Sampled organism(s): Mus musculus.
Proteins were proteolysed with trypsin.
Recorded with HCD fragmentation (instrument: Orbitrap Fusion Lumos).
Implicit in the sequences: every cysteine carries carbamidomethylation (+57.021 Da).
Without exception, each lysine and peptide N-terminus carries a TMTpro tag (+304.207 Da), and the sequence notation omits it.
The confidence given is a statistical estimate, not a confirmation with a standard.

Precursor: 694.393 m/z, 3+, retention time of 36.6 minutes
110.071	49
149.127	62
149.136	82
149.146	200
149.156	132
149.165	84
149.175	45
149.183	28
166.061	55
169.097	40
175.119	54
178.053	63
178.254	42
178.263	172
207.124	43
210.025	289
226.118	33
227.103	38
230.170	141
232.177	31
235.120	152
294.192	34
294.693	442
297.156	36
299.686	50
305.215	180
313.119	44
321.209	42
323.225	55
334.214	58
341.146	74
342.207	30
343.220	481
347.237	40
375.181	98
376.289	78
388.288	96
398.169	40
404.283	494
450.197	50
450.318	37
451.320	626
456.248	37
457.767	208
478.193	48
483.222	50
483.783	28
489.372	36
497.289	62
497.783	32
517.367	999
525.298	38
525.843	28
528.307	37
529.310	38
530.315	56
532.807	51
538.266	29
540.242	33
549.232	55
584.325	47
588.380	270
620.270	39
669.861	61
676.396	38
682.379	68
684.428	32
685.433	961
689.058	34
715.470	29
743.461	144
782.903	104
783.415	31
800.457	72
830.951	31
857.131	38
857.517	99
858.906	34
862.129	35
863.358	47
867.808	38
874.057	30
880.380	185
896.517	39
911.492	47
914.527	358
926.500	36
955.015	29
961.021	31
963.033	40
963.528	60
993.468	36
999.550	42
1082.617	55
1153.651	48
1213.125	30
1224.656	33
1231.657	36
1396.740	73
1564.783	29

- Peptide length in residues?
  14 residues in total.

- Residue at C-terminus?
  K = lysine.

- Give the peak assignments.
  451.320 is y1; 588.380 is y2; 294.693 is y2^2; 685.433 is y3; 343.220 is y3^2; 800.457 is y4; 999.550 is y6; 584.325 is y8^2; 1224.656 is y9; 669.861 is y10^2; 782.903 is y12^2; 404.283 is b1; 517.367 is b2; 743.461 is b4; 914.527 is b6; 1082.617 is b8; 1153.651 is b9; 1396.740 is b11; 911.492 is y5-NH3; 456.248 is y5-NH3^2; 896.517 is b6-H2O; 376.289 is a1; 489.372 is a2; 715.470 is a4; 169.097 is int PA; 207.124 is int PH-CO; 226.118 is int GPA; 227.103 is int PE; 235.120 is int PH; 297.156 is int GPAA; 341.146 is int PEN; 398.169 is int PENG; 483.222 is int PAAQD; 110.071 is imm(H); 305.215 is tag ion

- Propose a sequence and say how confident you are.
  VIPENGPAAQDPHK
Estimated confidence: firm